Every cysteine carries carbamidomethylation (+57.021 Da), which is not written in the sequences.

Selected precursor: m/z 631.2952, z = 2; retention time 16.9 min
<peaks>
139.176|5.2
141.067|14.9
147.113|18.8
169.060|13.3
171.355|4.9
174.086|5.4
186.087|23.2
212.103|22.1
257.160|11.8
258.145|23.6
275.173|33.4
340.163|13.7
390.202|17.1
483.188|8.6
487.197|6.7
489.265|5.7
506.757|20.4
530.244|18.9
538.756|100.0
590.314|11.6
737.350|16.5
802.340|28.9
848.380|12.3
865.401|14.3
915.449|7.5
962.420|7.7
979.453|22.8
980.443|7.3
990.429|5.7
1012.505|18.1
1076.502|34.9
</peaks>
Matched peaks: y1 (147.11), b2-NH3 (169.06), b2 (186.09), internal-NP (212.10), y2-H2O (257.16), y2-NH3 (258.15), y2 (275.17), internal-PNQ (340.16), y3 (390.20), internal-PNQM[Oxidation] (487.20), y4 (489.27), y9-CH4SO^2 (506.76), y9-NH3^2 (530.24), y9^2 (538.76), y5 (590.31), y6 (737.35), y7-NH3 (848.38), y7 (865.40), y8-CH4SO (915.45), y8-NH3 (962.42), y8 (979.45), y9-CH4SO (1012.51), y9 (1076.50)
Top candidate: ANPNQM[Oxidation]TVDQK (99%)
Modified residues: oxidation on M6; Elemental formula: C50H84N16O20S; Calculated monoisotopic mass: 1260.5769 Da; Intensity explained: 85%; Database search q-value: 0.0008; Protein: Uncharacterized protein (RvY_16823-1, A0A1D1W650); Measured neutral mass: 1260.576 Da

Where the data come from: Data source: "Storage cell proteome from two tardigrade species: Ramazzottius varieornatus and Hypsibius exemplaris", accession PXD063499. Organisms in this study: Ramazzottius varieornatus and Hypsibius exemplaris. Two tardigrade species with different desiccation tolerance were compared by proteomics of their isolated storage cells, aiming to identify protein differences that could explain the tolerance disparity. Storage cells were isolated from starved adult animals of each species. Sample details: material: storage cells; treatment: starved 48 h. The protease used was trypsin. Acquisition details: instrument Orbitrap Exploris 480, fragmentation HCD.